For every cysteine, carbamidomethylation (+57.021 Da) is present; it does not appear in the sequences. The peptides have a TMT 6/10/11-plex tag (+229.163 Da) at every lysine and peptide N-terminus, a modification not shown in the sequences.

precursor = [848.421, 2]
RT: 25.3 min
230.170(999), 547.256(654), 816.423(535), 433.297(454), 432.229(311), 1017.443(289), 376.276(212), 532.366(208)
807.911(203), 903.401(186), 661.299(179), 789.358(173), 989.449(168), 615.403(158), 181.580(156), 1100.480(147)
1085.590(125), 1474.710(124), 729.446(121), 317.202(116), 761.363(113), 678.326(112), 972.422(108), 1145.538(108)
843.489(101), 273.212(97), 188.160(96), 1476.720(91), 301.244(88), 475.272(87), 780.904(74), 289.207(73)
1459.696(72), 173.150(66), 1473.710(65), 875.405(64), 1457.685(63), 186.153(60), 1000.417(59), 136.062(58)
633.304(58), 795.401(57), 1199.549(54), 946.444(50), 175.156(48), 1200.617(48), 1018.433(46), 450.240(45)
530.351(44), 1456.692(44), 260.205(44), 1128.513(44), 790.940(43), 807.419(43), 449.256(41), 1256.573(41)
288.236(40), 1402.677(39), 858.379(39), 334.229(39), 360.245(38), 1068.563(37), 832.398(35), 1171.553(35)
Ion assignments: intact tag (230.170); a1 (289.207); b1 (317.202); y1 (376.276); b2 (432.229); y2 (433.297); y3 (532.366); b3 (547.256); y4-CH4SO (615.403); a4 (633.304); b4 (661.299); y5-CH4SO (729.446); a5 (761.363); b5 (789.358); parent-CH4SO 2+ (816.423); y6-CH4SO (843.489); a6 (875.405); b6 (903.401); a7 (989.449); b7-NH3 (1000.417); b7 (1017.443); y8-CH4SO (1085.590); b8-CH4SO (1100.480); b9-CH4SO (1199.549); y9-CH4SO (1200.617); b10-CH4SO (1256.573)
Proposed peptide: SDDNQNNM[+15.9949]VGK [firm]
Mods: oxidation on M8
Chemical formula: C62[13C]8H116N18[15N]2O26S
Theoretical neutral mass: 1694.8299 Da
Cleavages seen: 10 of 10
Measured neutral mass: 1694.827 Da

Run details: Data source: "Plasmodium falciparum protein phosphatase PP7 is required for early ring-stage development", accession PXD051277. Origin (species): Plasmodium falciparum 3D7. Sample conditions: strain: 3D7 DiCre PP7-HA:loxP; material: schizonts (saponin-lysed parasite pellet); medium: RPMI 1640 with Albumax II in human erythrocytes; extract: SMOAC phosphopeptide enrichment, basic reversed-phase fractionation; tmt channels: vehicle (DMSO) vs rapamycin-induced PP7 disruption, 5 each; fraction: fraction 4. The digesting enzyme was trypsin. Instrument = Orbitrap Eclipse; fragmentation = HCD.